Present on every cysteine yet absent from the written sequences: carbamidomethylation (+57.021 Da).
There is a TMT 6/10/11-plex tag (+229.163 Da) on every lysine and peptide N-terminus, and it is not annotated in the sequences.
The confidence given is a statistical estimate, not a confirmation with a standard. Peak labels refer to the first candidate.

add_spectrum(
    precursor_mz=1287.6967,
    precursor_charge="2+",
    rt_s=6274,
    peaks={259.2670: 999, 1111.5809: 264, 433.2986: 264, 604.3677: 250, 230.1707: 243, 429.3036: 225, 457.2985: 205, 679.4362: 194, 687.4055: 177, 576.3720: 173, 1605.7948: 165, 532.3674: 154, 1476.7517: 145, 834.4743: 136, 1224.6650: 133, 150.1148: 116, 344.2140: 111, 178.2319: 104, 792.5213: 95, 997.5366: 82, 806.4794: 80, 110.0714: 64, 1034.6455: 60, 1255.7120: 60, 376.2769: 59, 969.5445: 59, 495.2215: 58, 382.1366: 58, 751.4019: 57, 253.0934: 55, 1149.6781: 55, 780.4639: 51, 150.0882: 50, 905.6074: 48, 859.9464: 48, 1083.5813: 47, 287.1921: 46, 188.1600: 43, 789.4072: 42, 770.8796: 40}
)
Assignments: y1 = 376.28 | y2 = 433.30 | y3 = 532.37 | y4 = 679.44 | y5 = 792.52 | y6 = 905.61 | y7 = 1034.65 | y8 = 1149.68 | b1 = 287.19 | b2 = 344.21 | b3 = 457.30 | b4 = 604.37 | b5 = 751.40 | b11++ = 770.88 | b5-CH4SO = 687.41 | b6-CH4SO = 834.47 | b7-CH4SO = 997.54 | b8-CH4SO = 1111.58 | b9-CH4SO = 1224.67 | b11-CH4SO = 1476.75 | b12-CH4SO = 1605.79 | a3 = 429.30 | a4 = 576.37 | internal HDE = 382.14 | internal IHDE = 495.22 | H immonium = 110.07 | tag ion = 230.17
Rank 1: GGIFM(ox)FYNIHDELLFVGK
Certainty: 0.99
Mods: oxidation on M5
Molecular formula: C117[13C]8H186N24[15N]2O30S
Calculated monoisotopic mass: 2573.3758 Da
Mass error: +1.2 ppm
Share of listed intensity explained: 67%
Taxon: Bacillus subtilis
Residues the ladder does not order: F6-H10

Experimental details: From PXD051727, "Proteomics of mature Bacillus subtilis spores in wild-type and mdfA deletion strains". The sample is from Bacillus subtilis PY79. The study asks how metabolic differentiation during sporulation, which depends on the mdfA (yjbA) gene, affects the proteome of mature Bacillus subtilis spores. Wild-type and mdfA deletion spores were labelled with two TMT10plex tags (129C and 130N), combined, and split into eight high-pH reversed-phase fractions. Sample conditions: strain: PY79; material: mature spores; extract: high pH reversed-phase peptide fraction; fraction: 7. The proteins had been digested by trypsin. Mass spectrometer used: Orbitrap Fusion.